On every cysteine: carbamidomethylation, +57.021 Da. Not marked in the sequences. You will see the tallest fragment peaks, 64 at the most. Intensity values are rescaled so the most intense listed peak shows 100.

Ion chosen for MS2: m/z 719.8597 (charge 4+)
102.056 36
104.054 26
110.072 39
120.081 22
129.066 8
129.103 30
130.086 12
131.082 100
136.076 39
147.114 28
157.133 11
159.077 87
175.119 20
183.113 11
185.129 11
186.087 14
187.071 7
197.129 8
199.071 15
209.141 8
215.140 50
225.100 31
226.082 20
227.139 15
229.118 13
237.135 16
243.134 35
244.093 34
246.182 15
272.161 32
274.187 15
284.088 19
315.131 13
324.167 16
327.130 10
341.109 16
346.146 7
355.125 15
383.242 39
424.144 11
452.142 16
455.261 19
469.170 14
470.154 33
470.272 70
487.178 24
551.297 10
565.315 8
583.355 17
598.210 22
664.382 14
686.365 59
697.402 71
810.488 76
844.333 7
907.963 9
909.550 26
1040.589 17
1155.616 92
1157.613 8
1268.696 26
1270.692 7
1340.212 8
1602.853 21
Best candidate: IENGEQVEYPDKWLAFRDPWEVR [90%]
Mods: none
Calculated monoisotopic mass: 2875.3929 Da
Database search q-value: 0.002
Precursor neutral mass: 2875.410 Da
Assigned peaks:
102.056 36 imm. E
104.054 26 none
110.072 39 none
120.081 22 imm. F
129.066 8 none
129.103 30 none
130.086 12 none
131.082 100 none
136.076 39 imm. Y
147.114 28 none
157.133 11 none
159.077 87 none
175.119 20 y1
183.113 11 none
185.129 11 none
186.087 14 none
187.071 7 none
197.129 8 none
199.071 15 none
209.141 8 none
215.140 50 a2
225.100 31 none
226.082 20 none
227.139 15 none
229.118 13 none
237.135 16 none
243.134 35 b2
244.093 34 none
246.182 15 none
272.161 32 none
274.187 15 y2
284.088 19 none
315.131 13 none
324.167 16 none
327.130 10 none
341.109 16 none
346.146 7 none
355.125 15 none
383.242 39 none
424.144 11 none
452.142 16 none
455.261 19 none
469.170 14 none
470.154 33 none
470.272 70 none
487.178 24 none
551.297 10 none
565.315 8 none
583.355 17 none
598.210 22 none
664.382 14 none
686.365 59 y5
697.402 71 none
810.488 76 none
844.333 7 none
907.963 9 y14++
909.550 26 none
1040.589 17 none
1155.616 92 none
1157.613 8 none
1268.696 26 none
1270.692 7 none
1340.212 8 none
1602.853 21 y12
Likely also present: SALEDGANEIDMVINISHVK [z=3] - y1 147.114, b2 159.077, y2 246.182, b3 272.161, y3 383.242, y4 470.272, y5 583.355, y6 697.402, y7 810.488, y8 909.550, y9 1040.589, y10 1155.616, y11 1268.696

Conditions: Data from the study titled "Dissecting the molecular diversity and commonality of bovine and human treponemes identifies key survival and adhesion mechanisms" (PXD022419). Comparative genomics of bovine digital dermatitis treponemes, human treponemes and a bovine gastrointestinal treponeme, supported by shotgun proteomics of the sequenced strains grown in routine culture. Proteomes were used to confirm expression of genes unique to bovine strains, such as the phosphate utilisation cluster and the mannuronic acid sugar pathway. Sample details: material: cell pellet. The peptides come from proteins digested with trypsin. Instrument used: Q Exactive.